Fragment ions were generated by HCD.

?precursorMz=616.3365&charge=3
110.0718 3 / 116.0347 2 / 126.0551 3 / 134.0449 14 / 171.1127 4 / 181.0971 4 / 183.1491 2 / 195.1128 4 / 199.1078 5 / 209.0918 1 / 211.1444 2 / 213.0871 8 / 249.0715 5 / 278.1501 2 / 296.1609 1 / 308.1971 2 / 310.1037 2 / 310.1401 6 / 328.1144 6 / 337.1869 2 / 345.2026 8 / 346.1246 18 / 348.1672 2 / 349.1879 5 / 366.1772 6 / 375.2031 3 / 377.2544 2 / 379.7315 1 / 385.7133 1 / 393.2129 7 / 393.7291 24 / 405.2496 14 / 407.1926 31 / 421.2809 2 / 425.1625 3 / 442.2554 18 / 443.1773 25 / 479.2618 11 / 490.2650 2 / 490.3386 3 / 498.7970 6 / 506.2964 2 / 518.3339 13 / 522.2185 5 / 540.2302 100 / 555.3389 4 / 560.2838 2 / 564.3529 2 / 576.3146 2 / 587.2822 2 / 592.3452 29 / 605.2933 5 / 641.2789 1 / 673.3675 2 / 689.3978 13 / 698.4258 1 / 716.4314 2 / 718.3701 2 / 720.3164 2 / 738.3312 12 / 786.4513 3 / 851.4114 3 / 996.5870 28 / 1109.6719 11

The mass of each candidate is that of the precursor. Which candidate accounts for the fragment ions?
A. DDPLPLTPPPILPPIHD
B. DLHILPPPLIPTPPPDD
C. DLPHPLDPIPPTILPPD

Candidate B. Counting the matched b and y ions gives 2 for A, 20 for B and 4 for C.

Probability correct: 0.99
Matched peaks: 110.07 (imm(H)); 116.03 (y1-18); 134.04 (y1); 171.11 (PT-28 internal); 181.10 (PT-18 internal); 183.15 (LP-28 internal); 195.11 (PP internal); 199.11 (PT internal); 211.14 (LP internal); 213.09 (PD internal); 249.07 (y2); 278.15 (PTP-18 internal); 296.16 (PTP internal); 308.20 (LPP internal); 310.14 (PPD internal); 328.11 (y3-18); 345.20 (b6(2+)); 346.12 (y3); 348.17 (b3-18); 366.18 (b3); 393.21 (PTPP internal); 393.73 (b7(2+)); 405.25 (LPPP internal); 407.19 (PPPD internal); 421.28 (ILPP internal); 425.16 (y4-18); 442.26 (b8(2+)); 443.18 (y4); 479.26 (b4); 490.27 (PTPPP internal); 498.80 (b9(2+)); 518.33 (PPPLI internal); 522.22 (y5-18); 540.23 (y5); 555.34 (b10(2+)); 564.35 (a5); 592.35 (b5); 605.29 (PTPPPD internal); 641.28 (y6); 689.40 (b6); 720.32 (y7-18); 738.33 (y7); 786.45 (b7); 851.41 (y8); 996.59 (b9); 1109.67 (b10)